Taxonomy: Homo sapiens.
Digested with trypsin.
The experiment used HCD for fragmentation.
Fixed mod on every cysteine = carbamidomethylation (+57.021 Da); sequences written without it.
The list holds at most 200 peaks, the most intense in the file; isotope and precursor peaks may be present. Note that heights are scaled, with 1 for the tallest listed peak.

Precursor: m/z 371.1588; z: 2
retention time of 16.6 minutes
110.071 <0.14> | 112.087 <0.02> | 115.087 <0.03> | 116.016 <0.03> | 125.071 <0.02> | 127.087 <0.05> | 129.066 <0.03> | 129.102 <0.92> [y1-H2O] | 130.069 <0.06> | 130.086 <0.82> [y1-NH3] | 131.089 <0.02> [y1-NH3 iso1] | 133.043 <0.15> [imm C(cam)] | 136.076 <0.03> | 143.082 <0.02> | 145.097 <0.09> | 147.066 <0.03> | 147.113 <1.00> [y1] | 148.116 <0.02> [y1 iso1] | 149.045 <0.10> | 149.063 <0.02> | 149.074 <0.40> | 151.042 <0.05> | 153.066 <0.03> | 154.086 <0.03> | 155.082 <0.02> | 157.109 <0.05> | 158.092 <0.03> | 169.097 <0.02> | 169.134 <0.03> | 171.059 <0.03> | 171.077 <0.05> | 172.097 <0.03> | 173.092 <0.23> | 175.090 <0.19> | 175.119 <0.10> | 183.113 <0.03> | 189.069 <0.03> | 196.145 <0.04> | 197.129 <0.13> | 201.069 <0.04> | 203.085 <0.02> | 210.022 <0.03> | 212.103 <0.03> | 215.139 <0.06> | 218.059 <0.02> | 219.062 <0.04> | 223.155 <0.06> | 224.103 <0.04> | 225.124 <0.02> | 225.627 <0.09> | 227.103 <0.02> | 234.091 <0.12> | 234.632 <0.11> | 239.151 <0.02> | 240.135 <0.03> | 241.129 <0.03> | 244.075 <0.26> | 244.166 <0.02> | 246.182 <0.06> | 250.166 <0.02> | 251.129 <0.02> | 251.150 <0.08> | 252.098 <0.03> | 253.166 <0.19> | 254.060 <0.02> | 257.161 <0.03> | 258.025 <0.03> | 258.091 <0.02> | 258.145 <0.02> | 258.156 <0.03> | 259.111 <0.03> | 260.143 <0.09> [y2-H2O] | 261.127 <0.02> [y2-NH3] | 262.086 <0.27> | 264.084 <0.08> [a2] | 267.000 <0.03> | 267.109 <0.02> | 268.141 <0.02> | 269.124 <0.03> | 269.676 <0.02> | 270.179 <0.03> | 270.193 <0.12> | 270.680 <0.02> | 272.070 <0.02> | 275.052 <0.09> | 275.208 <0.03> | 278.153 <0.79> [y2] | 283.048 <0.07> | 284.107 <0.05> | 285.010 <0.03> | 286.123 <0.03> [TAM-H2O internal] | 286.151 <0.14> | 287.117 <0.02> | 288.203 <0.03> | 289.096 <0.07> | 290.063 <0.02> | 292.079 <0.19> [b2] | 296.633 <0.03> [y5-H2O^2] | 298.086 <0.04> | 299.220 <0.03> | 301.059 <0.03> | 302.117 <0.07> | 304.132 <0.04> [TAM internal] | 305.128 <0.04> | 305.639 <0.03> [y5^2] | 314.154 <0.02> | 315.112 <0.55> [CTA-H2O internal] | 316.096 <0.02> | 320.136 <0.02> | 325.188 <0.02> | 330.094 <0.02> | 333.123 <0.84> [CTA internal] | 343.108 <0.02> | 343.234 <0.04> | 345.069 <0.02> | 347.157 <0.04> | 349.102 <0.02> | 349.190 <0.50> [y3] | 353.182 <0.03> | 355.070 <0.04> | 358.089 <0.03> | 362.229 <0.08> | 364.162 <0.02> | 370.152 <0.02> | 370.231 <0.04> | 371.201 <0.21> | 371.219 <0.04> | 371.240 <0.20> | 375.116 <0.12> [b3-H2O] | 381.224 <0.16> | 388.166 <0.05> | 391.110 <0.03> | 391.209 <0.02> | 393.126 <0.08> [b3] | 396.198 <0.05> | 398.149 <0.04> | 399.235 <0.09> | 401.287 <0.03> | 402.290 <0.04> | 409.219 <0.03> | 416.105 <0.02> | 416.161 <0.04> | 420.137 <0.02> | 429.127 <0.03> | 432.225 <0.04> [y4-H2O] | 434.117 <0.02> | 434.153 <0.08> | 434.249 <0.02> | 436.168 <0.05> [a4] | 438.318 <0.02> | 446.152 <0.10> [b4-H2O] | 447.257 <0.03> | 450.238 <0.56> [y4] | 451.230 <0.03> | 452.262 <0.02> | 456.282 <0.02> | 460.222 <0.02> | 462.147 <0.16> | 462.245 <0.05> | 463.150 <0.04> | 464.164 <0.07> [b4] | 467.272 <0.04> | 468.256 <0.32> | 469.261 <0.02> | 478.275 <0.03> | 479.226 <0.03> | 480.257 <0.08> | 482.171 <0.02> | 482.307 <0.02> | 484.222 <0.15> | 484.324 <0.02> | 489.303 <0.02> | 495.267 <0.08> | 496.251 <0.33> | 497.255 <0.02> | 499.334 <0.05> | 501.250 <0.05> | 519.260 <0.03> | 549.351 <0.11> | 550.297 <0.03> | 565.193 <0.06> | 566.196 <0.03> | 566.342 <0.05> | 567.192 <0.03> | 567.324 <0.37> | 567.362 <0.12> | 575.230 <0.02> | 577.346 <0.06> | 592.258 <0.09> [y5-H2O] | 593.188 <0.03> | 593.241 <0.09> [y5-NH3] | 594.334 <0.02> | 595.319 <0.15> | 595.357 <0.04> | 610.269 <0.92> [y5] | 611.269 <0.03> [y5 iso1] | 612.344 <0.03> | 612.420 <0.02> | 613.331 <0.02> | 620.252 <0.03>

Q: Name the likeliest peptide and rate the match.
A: MCTAMK, 98%